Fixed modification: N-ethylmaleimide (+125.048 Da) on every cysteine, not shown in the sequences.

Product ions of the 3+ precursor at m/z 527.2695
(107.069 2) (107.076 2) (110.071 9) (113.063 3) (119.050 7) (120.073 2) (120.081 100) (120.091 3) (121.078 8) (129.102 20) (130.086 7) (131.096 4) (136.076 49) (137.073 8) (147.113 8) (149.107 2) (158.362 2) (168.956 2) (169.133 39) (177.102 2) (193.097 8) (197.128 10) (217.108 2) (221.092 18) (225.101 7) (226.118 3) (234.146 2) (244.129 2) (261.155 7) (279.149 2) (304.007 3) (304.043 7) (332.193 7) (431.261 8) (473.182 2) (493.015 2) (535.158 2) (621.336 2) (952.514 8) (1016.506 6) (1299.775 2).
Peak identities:
147.113  y1 +K
261.155  y2 +N
332.193  y3 +A
431.261  y4 +V
221.092  b2 +YG
129.102  y1-H2O
130.086  y1-NH3
244.129  y2-NH3
952.514  y9-CH4SO
193.097  a2
169.133  int PV-CO
197.128  int PV
473.182  int STM(ox)H
110.071  H immonium
120.081  F immonium
136.076  Y immonium
Assignment: YGFPVSTM(ox)HIVANK
Match probability: 90%
Close rivals: n/a
Chemical formula: C72H110N18O20S
Precursor mass error: +0.1 ppm
Matched intensity: 78%
Bonds covered: 5 of 13
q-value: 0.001
Species: Escherichia coli
Peptide ends: one end was not made by the enzyme
Residues whose order the peaks leave open: Y1-G2, F3-I10

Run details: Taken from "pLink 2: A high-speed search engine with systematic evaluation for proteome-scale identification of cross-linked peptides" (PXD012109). The sample under study is from Escherichia coli. The sample was digested using trypsin. Acquired on Q Exactive with HCD.